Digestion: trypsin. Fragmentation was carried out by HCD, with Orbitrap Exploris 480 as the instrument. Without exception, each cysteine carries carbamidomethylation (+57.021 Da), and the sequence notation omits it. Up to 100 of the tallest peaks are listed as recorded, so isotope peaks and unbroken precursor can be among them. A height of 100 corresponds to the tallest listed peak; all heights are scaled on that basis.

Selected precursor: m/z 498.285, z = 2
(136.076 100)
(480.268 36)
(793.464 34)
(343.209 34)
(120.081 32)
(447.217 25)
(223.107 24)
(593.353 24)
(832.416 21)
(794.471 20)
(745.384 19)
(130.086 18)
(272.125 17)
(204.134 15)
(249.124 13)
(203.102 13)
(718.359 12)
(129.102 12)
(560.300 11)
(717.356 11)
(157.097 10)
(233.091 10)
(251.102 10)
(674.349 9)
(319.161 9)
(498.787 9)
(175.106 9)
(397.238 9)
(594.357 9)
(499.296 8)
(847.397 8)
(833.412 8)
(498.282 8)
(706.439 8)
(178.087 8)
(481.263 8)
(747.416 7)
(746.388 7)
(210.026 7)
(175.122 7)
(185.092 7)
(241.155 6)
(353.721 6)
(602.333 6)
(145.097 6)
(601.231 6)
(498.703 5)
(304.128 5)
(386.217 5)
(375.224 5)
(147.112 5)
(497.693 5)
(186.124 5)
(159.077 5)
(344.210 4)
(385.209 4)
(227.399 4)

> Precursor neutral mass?
994.555 Da = 2 × (m/z − 1.00728).

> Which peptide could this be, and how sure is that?
1. TTSLLHPAR, confident, 99%

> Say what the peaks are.
y1 175.122, y3 343.209, y4 480.268, y5 593.353, y6 706.439, y6²⁺ 353.721, y7 793.464, y7²⁺ 397.238, b2 203.102, b2-H2O 185.092, b3-H2O 272.125, b4-H2O 385.209, a2 175.106, parent²⁺ 498.282, y3 isotope 344.210, parent²⁺ isotope 498.787, y5 isotope 594.357, y7 isotope 794.471

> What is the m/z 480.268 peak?
Peak at m/z 480.268, assigned y4: the last 4 residues (HPAR), charge 1+.

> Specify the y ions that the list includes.
y1, y3, y4, y5, y6 and y7.

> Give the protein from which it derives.
Uncharacterized HTH-type transcriptional regulator YpdC (ypdC, P77396, Escherichia coli), residues 113 to 121.

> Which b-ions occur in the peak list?
b2.